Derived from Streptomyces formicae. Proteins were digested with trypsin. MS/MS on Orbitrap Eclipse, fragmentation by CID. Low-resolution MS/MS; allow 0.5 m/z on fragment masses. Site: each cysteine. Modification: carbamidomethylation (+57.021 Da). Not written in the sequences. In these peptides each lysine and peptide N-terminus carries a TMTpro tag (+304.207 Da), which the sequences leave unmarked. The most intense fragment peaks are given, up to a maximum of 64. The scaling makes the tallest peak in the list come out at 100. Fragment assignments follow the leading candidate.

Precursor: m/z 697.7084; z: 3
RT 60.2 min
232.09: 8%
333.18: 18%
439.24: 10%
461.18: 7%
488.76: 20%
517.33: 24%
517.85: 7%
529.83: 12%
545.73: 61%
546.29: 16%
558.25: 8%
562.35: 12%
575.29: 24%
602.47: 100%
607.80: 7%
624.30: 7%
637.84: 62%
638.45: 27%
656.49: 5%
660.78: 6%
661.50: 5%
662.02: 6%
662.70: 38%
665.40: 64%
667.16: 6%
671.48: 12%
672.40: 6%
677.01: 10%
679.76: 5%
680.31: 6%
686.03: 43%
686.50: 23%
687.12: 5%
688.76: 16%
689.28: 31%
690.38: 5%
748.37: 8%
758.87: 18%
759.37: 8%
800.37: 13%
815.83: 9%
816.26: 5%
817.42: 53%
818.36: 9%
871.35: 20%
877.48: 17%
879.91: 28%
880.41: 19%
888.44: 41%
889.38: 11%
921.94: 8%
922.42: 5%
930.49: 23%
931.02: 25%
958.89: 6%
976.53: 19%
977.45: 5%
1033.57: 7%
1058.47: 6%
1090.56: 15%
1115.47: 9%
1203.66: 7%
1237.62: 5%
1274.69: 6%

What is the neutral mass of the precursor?
Neutral mass = 3 × (m/z − 1.00728) = 2090.103 Da.

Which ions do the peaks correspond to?
232.09: y2, 333.18: y3, 439.24: b6(2+), 461.18: y4, 488.76: b7(2+), 517.33: b8(2+), 529.83: y10(2+), 545.73: b9(2+), 558.25: y11(2+) or y5-NH3, 562.35: b3, 575.29: y5, 602.47: b10(2+), 607.80: y12(2+), 637.84: b11(2+), 689.28: y6, 690.38: y6+i, 748.37: b5, 758.87: b13(2+), 800.37: y7-NH3, 815.83: b14(2+), 817.42: y7, 818.36: y7+i, 871.35: y8-NH3, 877.48: b6, 879.91: b15(2+), 888.44: y8, 889.38: y8+i, 930.49: b16(2+), 976.53: b7, 977.45: b7+i, 1033.57: b8, 1058.47: y10, 1090.56: b9, 1115.47: y11, 1203.66: b10, 1274.69: b11

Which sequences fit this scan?
#1 TGVSVEVGGLAQNNQTGR 99%

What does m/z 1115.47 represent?
The annotation at m/z 1115.47 is y11, which stands for the last 11 residues (GGLAQNNQTGR), charge 1+.

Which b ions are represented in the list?
b3, b5, b6, b7, b8, b9, b10, b11, b13, b14, b15 and b16.

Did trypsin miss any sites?
None.